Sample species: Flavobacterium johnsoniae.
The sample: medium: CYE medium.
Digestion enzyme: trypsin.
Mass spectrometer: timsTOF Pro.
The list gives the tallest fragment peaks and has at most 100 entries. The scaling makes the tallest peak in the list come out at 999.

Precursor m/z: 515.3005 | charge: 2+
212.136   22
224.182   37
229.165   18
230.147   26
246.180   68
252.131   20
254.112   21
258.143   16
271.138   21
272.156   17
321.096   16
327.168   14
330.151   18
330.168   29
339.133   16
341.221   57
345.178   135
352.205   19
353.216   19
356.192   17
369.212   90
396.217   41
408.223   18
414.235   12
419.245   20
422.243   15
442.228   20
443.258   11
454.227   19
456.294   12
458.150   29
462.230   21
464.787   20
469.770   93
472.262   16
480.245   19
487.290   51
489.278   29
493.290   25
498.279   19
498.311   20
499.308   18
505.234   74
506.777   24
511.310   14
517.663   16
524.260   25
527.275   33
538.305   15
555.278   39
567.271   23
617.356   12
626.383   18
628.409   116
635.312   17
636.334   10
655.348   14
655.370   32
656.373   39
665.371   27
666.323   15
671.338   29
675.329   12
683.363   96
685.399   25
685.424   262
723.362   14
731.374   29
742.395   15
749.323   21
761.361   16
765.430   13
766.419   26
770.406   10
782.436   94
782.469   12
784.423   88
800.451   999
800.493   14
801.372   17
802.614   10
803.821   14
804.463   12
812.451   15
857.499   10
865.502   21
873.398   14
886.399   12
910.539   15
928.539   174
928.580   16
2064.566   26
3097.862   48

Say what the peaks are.
y2 (246.180), y6 (628.409), y7 (685.424), y8 (800.451), y9 (928.539), b2 (230.147), b3 (345.178), b5^2 (258.143), b7 (683.363), b8 (784.423), y8-H2O (782.436), y9-H2O (910.539), b2-H2O (212.136), b3-H2O (327.168), b7-H2O (665.371), b8-H2O (766.419), PATV internal (369.212), KDGI internal (414.235)

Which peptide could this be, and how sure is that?
TKDGIPATVK 99%

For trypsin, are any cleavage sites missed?
1, located after K2.